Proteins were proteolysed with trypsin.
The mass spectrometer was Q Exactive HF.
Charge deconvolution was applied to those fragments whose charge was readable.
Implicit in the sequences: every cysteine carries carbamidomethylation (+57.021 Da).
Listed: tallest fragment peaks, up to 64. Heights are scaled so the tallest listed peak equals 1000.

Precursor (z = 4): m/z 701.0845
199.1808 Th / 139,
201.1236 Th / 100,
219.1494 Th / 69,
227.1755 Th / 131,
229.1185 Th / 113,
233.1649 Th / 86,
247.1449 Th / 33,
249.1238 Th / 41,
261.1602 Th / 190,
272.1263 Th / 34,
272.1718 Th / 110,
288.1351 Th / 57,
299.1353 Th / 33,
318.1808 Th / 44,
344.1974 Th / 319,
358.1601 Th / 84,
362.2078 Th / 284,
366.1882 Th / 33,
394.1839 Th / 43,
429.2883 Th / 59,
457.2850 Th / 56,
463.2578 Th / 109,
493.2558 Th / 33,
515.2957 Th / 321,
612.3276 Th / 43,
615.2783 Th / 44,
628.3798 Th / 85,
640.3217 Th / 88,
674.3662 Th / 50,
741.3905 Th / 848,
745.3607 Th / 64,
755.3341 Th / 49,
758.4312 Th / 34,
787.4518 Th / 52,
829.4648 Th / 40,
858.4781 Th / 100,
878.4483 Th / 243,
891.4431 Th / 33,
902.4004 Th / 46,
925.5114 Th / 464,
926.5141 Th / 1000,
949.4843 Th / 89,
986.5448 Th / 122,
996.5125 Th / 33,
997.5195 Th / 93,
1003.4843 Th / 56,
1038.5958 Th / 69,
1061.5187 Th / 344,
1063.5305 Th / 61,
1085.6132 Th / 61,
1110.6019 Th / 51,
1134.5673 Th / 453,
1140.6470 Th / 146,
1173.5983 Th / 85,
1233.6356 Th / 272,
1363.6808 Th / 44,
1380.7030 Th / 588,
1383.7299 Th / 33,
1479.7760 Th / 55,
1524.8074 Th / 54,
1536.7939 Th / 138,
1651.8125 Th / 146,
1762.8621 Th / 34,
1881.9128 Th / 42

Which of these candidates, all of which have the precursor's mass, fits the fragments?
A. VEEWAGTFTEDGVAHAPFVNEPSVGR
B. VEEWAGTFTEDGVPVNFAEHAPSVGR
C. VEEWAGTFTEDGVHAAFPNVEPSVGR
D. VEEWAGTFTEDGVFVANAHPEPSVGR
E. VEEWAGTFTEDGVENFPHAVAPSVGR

VEEWAGTFTEDGVFVANAHPEPSVGR, labeled D. For the b and y ions, the match counts are 9 for A, 9 for B, 9 for C, 15 for D and 9 for E.

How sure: 99%
Ions assigned: 201.12: a2 | 219.15: int(VF-CO) | 229.12: b2 | 247.14: int(VF) | 249.12: int(TF) | 272.13: int(DGV) | 318.18: int(FVA) | 358.16: b3 | 394.18: int(ANAH) | 515.30: y5 | 615.28: b5 | 741.39: y7 | 755.33: b7-H2O | 878.45: y8 | 902.40: b8-H2O | 949.48: y9 | 1063.53: y10 | 1134.57: y11 | 1233.64: y12 | 1363.68: y13-NH3 | 1380.70: y13 | 1479.78: y14 | 1536.79: y15 | 1651.81: y16 | 1762.86: y17-H2O | 1881.91: y18